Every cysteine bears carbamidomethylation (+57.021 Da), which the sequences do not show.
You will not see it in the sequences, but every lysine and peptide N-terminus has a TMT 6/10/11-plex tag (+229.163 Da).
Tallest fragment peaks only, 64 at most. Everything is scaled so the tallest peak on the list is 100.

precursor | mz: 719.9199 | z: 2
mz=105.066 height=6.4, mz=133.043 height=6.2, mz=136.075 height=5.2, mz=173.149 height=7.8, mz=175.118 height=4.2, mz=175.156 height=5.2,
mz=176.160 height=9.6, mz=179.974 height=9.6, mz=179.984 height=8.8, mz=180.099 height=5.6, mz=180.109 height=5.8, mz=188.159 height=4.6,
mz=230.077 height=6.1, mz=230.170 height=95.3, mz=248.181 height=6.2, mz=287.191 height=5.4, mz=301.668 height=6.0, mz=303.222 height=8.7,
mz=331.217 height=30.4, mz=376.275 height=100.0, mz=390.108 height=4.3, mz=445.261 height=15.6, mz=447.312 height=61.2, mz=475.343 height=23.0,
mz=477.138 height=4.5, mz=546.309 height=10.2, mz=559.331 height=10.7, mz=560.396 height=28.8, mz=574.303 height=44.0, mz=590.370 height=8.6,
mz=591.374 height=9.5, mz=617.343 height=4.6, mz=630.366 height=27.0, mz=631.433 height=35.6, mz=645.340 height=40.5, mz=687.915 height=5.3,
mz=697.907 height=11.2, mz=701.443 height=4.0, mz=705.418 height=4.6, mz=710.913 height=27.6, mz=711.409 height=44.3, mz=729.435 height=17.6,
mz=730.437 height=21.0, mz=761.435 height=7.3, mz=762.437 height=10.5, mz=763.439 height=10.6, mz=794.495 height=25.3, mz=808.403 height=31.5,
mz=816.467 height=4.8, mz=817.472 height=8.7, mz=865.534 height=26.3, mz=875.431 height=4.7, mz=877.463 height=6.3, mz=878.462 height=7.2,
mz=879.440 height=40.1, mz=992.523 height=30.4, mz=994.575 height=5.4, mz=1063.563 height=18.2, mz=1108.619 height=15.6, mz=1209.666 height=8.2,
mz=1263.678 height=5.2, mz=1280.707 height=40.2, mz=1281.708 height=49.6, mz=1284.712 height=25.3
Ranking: {"TNEAYAIAK": 0.99}
Backbone bonds with an ion: 8 of 8; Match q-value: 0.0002; Protein: GDP-L-fucose synthase (fcl, A0ABX6NF16); Residues: 133-141; Residues whose order the peaks leave open: none
Peak identities: {"376.275": "y1", "447.312": "y2", "560.396": "y3", "631.433": "y4", "794.495": "y5", "865.534": "y6", "994.575": "y7", "1108.619": "y8", "331.217": "b1", "445.261": "b2", "574.303": "b3", "645.340": "b4", "808.403": "b5", "879.440": "b6", "992.523": "b7", "1063.563": "b8", "303.222": "a1", "546.309": "a3", "617.343": "a4", "710.913": "prec-H2O^2", "711.409": "prec-NH3^2", "136.075": "immonium Y", "230.170": "whole tag"}

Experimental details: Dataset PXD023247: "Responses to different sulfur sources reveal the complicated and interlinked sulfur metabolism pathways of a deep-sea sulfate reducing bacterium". Organism of origin: Oceanidesulfovibrio marinus. The peptides result from digestion with trypsin. The peptide ions were fragmented by HCD; the mass spectrometer was Q Exactive Plus.